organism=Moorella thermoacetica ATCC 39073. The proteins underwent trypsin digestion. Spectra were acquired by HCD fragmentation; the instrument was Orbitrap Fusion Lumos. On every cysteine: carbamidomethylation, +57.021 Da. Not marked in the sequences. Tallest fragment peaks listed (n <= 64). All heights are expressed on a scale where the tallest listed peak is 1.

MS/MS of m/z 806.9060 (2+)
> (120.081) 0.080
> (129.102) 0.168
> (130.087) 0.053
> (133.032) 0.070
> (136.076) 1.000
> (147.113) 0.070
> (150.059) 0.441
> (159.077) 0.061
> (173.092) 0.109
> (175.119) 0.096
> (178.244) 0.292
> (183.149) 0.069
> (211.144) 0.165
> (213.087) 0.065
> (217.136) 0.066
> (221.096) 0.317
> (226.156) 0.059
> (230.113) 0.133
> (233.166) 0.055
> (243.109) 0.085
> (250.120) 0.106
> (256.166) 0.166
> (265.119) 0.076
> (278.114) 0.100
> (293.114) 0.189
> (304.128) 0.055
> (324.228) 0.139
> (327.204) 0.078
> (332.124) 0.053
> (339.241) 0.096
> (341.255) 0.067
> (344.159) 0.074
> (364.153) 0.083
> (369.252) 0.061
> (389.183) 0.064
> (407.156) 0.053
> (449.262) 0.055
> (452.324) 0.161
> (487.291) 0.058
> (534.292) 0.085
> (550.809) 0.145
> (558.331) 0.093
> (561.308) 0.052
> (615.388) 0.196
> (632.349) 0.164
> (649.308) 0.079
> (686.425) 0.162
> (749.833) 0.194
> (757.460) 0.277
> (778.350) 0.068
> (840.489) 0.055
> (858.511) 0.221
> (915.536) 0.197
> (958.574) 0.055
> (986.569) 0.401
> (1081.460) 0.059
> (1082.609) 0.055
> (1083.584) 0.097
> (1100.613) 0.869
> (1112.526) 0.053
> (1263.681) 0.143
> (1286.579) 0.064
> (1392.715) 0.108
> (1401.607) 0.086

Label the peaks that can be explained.
- y1 +M, 150.06
- y2 +A, 221.10
- b2 +KP, 226.16
- b3 +L, 339.24
- b4 +L, 452.32
- b5 +Y, 615.39
- b6 +A, 686.43
- b7 +A, 757.46
- b8 +T, 858.51
- b9 +G, 915.54
- b10 +A, 986.57
- b11 +N, 1100.61
- b11^2, 550.81
- b12 +Y, 1263.68
- b12^2, 632.35
- b13 +E, 1392.72
- y3-H2O, 332.12
- b9-H2O^2, 449.26
- b11-H2O, 1082.61
- b11-NH3, 1083.58
- a10, 958.57
- int TG, 159.08
- int AT, 173.09
- int PL-CO, 183.15
- int PL, 211.14
- int ATG, 230.11
- int GAN, 243.11
- int NY-CO, 250.12
- int YE-CO, 265.12
- int NY, 278.11
- int YE, 293.11
- int PLL, 324.23
- int TGAN, 344.16
- int YEA, 364.15
- int NYE, 407.16
- int PLLY, 487.29
- int PLLYA, 558.33
- Y immonium, 136.08

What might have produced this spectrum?
KPLLYAATGANYEAM
ID confidence: secure
Alternative assignments: none

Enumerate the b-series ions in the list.
b2, b3, b4, b5, b6, b7, b8, b9, b10, b11, b12 and b13.

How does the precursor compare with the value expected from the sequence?
Against the calculated m/z of 806.9056, the error is +0.5 ppm.

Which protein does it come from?
Corrinoid/iron-sulfur protein large subunit (acsC, Q07340), residues 179 to 193; the same sequence is also encoded elsewhere (other genes: 1).